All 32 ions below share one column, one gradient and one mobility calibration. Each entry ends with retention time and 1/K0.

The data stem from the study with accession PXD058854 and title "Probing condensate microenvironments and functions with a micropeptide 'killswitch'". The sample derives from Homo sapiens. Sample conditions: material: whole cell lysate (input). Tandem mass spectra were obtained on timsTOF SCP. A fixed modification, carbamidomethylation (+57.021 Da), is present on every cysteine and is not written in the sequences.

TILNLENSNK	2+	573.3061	27.2	0.880
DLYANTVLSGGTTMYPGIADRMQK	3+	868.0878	44.3	0.991
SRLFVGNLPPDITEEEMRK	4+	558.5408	38.5	0.858
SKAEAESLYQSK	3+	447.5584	14.1	0.770
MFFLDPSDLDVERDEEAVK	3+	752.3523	50.7	1.021
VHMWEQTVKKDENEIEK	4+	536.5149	23.3	0.801
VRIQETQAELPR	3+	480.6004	22.9	0.778
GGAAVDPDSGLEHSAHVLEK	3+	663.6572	26.7	0.895
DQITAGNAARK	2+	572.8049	11.2	0.905
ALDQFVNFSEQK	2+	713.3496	38.2	0.982
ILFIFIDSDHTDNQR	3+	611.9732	48.0	0.879
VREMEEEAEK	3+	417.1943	11.3	0.726
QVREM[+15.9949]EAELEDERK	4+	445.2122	19.6	0.753
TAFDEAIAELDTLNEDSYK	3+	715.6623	55.3	0.951
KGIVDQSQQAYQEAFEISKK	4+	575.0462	35.0	0.823
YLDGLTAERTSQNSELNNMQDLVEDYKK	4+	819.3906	42.3	1.026
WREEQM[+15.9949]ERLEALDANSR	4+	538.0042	30.7	0.813
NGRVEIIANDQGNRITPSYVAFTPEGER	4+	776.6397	37.8	1.009
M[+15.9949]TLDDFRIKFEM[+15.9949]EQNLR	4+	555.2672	38.6	0.847
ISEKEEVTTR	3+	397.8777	11.7	0.736
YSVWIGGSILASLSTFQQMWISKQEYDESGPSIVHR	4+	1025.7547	63.5	1.139
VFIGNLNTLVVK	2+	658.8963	46.2	0.968
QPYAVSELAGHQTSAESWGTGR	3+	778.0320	32.1	0.914
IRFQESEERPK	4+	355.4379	14.1	0.688
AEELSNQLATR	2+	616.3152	20.6	0.914
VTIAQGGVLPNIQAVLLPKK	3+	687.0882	53.0	0.941
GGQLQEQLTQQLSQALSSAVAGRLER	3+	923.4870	60.0	1.137
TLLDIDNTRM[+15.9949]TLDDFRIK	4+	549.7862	44.7	0.812
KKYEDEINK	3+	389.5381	11.1	0.674
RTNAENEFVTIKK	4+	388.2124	18.8	0.695
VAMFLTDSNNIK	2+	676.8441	36.5	0.953
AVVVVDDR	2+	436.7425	18.1	0.781